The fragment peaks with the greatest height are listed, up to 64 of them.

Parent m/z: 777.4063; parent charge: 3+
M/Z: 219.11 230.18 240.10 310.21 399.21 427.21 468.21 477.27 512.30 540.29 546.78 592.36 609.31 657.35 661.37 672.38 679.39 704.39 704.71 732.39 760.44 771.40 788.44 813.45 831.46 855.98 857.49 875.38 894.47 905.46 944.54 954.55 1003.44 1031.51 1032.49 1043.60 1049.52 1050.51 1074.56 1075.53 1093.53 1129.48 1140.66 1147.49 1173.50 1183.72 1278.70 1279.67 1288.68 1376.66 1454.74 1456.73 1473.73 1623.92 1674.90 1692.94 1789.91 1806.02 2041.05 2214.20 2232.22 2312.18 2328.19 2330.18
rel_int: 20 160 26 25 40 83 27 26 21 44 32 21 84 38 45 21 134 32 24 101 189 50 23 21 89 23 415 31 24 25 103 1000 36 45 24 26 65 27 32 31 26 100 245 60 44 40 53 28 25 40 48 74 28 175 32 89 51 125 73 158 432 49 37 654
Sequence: FAAHIS[Phospho]PAQGSPK[Label:2H(4)]PPPAASPGVR[Label:13C(6)]
Certainty: 99%
Modified residues: phosphorylation on S6, a SILAC label on K13 and a heavy SILAC label on R23
Chemical formula: C95[13C]6H155[2H]4N30O31P
Mass error: -0.3 ppm
Explained intensity: 52%
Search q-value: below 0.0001
Neutral mass: 2329.197 Da
Order not fixed by the main ion series: F1-A2, P7-A8, G10-S11, P12-K13, P16-A18, S19-V22
Fragment matches: y10 at 954.55 | y9 at 857.49 | y8 at 760.44 | y17 at 1623.92 | PK[Label:2H(4)] internal at 230.18 | y19-H3PO4 at 1806.02 | b11-H2O at 1129.48 | y18-H3PO4 at 1692.94 | b6-H3PO4 at 609.31 | b4 at 427.21 | y20 at 2041.05 | b11-H3PO4 at 1049.52 | b11 at 1147.49 | b13-H3PO4 at 1278.70 | precursor-H2O(3+) at 771.40 | b5 at 540.29 | a4 at 399.21 | y12 at 1183.72 | b13 at 1376.66 | b9 at 1003.44 | b22(2+) at 1075.53 | b8 at 875.38 | b14 at 1473.73 | b18(2+) at 905.46 | y21(3+) at 704.71 | a5 at 512.30 | b2 at 219.11

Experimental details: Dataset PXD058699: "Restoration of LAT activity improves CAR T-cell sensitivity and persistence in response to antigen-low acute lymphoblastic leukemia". Sample source (organism): Homo sapiens. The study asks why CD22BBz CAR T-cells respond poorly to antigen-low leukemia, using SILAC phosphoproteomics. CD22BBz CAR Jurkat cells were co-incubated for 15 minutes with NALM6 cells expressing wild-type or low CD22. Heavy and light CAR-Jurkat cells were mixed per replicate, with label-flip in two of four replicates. The protein sample was treated with trypsin for digestion. Mass spectrometer used: Q Exactive HF-X. Processing: isotope clusters collapsed and converted to charge 1; other peaks left as measured.